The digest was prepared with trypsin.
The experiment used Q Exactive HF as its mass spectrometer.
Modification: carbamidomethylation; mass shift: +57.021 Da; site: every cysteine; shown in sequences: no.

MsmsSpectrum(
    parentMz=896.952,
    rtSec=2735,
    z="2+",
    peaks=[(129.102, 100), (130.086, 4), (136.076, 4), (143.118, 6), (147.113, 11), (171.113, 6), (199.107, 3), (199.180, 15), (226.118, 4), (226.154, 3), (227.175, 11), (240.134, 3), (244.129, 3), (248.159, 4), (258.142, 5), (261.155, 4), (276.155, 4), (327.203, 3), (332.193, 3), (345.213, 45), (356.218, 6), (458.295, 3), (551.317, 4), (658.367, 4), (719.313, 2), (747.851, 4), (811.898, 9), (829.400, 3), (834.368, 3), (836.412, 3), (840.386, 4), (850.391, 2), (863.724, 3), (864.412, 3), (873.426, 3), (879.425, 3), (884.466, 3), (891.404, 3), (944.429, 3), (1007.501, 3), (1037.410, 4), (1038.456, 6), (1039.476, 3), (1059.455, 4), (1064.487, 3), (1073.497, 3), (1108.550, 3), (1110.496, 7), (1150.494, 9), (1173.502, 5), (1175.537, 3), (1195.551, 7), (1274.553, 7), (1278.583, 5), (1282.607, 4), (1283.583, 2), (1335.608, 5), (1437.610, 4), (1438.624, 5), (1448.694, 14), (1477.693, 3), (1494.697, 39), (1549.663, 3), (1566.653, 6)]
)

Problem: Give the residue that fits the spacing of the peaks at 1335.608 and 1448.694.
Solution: The match is leucine or isoleucine (L/I): gap 113.086, residue mass 113.084.

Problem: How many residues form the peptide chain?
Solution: A total of 17 residues.

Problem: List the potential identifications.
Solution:
* GLKPDSSTSFDEAIPTK: near certain

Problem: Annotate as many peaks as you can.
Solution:
ion	m/z
y1-H2O	129.102
y1-NH3	130.086
a2	143.118
y1	147.113
b2	171.113
y2	248.159
y3-H2O	327.203
y3	345.213
y4	458.295
y6	658.367
y14++	747.851
y15++	811.898
b9	873.426
y9	1007.501
y10	1108.550
y12	1282.607
b13	1335.608
b14	1448.694
y14	1494.697

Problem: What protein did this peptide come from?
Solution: protein acetyllysine N-acetyltransferase (100113582, A0A7M7QQM5), residues 77 to 93.